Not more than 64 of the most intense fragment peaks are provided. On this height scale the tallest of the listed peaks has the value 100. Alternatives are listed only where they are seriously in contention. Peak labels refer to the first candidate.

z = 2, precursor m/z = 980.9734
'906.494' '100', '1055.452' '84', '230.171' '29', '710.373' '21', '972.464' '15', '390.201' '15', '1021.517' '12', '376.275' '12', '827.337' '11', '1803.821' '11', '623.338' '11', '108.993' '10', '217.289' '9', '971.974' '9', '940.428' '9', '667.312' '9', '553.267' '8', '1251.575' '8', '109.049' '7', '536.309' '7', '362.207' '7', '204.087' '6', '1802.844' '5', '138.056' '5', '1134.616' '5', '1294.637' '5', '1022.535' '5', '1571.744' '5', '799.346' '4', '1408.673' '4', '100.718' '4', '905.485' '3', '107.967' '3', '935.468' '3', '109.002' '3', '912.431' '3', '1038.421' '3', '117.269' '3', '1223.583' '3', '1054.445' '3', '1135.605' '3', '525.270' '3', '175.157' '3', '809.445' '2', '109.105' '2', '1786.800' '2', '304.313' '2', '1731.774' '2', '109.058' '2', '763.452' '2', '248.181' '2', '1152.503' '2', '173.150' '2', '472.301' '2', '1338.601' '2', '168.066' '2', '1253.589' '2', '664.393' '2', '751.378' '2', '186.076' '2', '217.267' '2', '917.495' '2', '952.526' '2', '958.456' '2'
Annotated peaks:
ion	m/z
y1 +K(tmt)	376.28
y2 +C(cam)	536.31
y3 +S	623.34
y4 +S	710.37
y5 +V	809.45
y6 +P	906.49
y7 +D	1021.52
y8 +L	1134.62
y9 +C(cam)	1294.64
y10 +N	1408.67
y11 +Y	1571.74
b1 +(tmt)-C(cam)	390.20
b2 +Y	553.27
b3 +N	667.31
b4 +C(cam)	827.34
b5 +L	940.43
b6 +D	1055.45
b7 +P	1152.50
b8 +V	1251.58
b9 +S	1338.60
b6-NH3	1038.42
a1	362.21
a2	525.27
a4	799.35
a5	912.43
a8	1223.58
precursor-H2O++	971.97
precursor-NH3++	972.46
cleaved tag	230.17
Call: (tmt)-C(cam)YNC(cam)LDPVSSC(cam)K(tmt) - 99%
Mods: a TMT 6/10/11-plex tag on the N-terminus, carbamidomethylation on C1, carbamidomethylation on C4, carbamidomethylation on C11 and a TMT 6/10/11-plex tag on K12
Monoisotopic mass: 1959.9258 Da
Mass error: +3.3 ppm
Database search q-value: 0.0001

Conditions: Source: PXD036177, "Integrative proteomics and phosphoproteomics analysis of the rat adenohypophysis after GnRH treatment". Sample species: Rattus norvegicus. Sample conditions: material: adenohypophysis; multiplexed conditions: negative control and GnRH (gonadorelin) treated. Digested with trypsin. Measured on Q Exactive HF (HCD).